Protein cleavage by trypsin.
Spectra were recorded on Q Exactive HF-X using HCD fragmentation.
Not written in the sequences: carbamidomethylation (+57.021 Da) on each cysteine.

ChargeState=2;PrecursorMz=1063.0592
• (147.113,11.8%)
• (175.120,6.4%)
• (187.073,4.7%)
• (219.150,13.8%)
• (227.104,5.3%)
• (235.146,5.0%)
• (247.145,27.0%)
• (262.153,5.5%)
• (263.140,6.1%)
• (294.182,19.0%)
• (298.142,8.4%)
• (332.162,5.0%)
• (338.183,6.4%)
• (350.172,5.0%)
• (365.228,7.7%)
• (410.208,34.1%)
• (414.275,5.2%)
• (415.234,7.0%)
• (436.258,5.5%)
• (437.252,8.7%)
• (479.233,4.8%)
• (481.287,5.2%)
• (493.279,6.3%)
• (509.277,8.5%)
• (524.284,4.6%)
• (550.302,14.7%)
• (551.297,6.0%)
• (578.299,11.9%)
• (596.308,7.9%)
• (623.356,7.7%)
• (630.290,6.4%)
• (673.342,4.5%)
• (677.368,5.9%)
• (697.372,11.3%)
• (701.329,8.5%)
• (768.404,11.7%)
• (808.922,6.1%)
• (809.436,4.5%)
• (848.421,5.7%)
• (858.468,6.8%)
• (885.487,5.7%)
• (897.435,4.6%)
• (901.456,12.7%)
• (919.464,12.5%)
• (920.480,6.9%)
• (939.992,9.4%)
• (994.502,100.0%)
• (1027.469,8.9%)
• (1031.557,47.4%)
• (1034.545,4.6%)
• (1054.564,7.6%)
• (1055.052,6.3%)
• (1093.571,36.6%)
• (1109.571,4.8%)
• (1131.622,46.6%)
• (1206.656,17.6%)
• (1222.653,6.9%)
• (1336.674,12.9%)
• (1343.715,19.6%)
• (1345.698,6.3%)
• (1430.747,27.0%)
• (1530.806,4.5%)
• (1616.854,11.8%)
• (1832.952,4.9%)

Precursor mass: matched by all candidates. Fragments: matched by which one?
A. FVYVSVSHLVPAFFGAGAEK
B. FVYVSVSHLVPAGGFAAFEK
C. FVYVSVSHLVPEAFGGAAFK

Best fit: C

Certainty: almost certain, 99%
Identified fragments:
mz,ion
147.113,y1
219.150,a2
227.104,int(PE)
235.146,int(VY-CO)
247.145,b2
263.140,int(VY)
294.182,y2
298.142,int(PEA)
332.162,int(YVS-H2O)
338.183,int(SHL)
350.172,int(YVS)
410.208,b3
436.258,y4
437.252,int(VSHL)
493.279,y5
509.277,b4
550.302,y6
578.299,b5-H2O
596.308,b5
677.368,b6-H2O
697.372,y7
768.404,y8
808.922,y16++
858.468,y17++
901.456,b8-H2O
919.464,b8
939.992,y18++
994.502,y10
1093.571,y11
1131.622,b10
1206.656,y12
1343.715,y13
1430.747,y14
1616.854,y16